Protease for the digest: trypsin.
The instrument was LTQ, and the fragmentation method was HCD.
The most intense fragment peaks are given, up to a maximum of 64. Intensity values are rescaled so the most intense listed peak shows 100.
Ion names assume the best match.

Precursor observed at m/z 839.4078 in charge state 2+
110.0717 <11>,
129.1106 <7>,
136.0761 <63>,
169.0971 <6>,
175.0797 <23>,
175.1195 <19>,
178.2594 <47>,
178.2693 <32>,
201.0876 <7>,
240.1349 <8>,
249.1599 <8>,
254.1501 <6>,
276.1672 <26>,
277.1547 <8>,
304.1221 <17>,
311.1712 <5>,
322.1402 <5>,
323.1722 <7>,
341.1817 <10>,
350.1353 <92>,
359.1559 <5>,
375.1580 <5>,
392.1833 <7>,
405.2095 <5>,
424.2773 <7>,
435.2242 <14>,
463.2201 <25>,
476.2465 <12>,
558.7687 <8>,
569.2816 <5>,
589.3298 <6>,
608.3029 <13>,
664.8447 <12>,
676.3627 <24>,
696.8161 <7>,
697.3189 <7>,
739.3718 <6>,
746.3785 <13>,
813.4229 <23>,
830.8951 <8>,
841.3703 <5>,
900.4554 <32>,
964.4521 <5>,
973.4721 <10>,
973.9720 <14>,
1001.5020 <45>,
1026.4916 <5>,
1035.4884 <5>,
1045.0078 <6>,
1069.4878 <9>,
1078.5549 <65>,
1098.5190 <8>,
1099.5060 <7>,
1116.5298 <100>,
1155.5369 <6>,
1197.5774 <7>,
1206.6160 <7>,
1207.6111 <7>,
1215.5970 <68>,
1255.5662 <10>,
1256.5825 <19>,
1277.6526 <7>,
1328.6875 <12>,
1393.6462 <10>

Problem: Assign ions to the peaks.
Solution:
m/z 175.1195: y1 +R
m/z 276.1672: y2 +T
m/z 405.2095: y3 +E
m/z 476.2465: y4 +A
m/z 589.3298: y5 +I
m/z 676.3627: y6 +S
m/z 813.4229: y7 +H
m/z 900.4554: y8 +S
m/z 1001.5020: y9 +T
m/z 1116.5298: y10 +D
m/z 558.7687: y10(2+)
m/z 1215.5970: y11 +V
m/z 608.3029: y11(2+)
m/z 1328.6875: y12 +L
m/z 664.8447: y12(2+)
m/z 746.3785: y13(2+) +Y
m/z 350.1353: b3 +ADY
m/z 463.2201: b4 +L
m/z 1098.5190: y10-H2O
m/z 1099.5060: y10-NH3
m/z 1197.5774: y11-H2O
m/z 322.1402: a3
m/z 435.2242: a4
m/z 830.8951: p-NH3(2+)
m/z 201.0876: internal AE
m/z 249.1599: internal YL-CO
m/z 277.1547: internal YL
m/z 392.1833: internal DYL
m/z 110.0717: imm H
m/z 136.0761: imm Y

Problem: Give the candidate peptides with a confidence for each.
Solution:
  ADYLVDTSHSIAETR 99%

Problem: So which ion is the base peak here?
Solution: At m/z 1116.5298: y10, corresponding to the last 10 residues (DTSHSIAETR), charge 1+.

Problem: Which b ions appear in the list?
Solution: b3 and b4.

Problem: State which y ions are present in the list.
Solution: y1, y2, y3, y4, y5, y6, y7, y8, y9, y10, y11, y12 and y13.

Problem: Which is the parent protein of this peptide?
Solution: Dephospho-CoA kinase (coaE, Q2KE98), residues 167 to 181.